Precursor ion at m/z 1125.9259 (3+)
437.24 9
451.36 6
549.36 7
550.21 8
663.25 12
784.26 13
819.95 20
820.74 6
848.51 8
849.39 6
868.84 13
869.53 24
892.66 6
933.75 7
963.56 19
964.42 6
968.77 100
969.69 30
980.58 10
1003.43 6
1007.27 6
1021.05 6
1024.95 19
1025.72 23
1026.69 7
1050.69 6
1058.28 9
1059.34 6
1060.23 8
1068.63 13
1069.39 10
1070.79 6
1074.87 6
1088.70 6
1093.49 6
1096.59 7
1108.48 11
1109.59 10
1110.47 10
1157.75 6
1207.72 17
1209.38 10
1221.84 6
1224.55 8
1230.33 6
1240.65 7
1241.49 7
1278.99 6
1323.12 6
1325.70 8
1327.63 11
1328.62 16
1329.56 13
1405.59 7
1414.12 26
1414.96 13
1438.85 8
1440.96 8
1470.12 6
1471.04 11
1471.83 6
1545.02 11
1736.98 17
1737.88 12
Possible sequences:
* [TMTpro]-GIGTVTFEQSIEAVQAISMFNGQLLFDR - 99%
Formula: C145[13C]7H240N36[15N]2O46S
Precursor mass error: +1.6 ppm
Bonds covered: 11 of 27
From protein: Heterogeneous nuclear ribonucleoprotein M (HNRNPM, P52272)
Residues: 245-272
Taxon: Homo sapiens
Residues the ladder does not order: G1-V5, T6-F7, E8-V14, Q15-A16, M19-F20, G22-Q23, F26-R28
Interpreted peaks:
- y3+, 437.24
- y4+, 550.21
- y5+, 663.25
- y7+, 848.51
- b14++, 868.84
- b7-NH3+, 963.56
- b7-NH3+ iso1, 964.42
- b16++, 968.77
- b7+, 980.58
- b17++, 1024.95
- b18++, 1068.63
- y9+ or b8+, 1109.59
- b20++, 1207.72
- y10+, 1240.65
- y23++, 1323.12
- y11+, 1327.63
- b14+, 1736.98
- b14+ iso1, 1737.88

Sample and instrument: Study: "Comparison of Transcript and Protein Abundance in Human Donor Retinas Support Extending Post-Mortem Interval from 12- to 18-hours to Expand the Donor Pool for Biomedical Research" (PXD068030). The sample was taken from Homo sapiens. Recorded for this sample: material: retina (macular punch inferior to fovea); mixed in multiplex: post-mortem interval 12 h and 18 h, 7 donors; fraction: high pH fraction 35% acetonitrile. The proteins underwent trypsin digestion. Peptides were fragmented with CID and the spectra were recorded on Orbitrap Eclipse. Fragment tolerance: 0.5 m/z.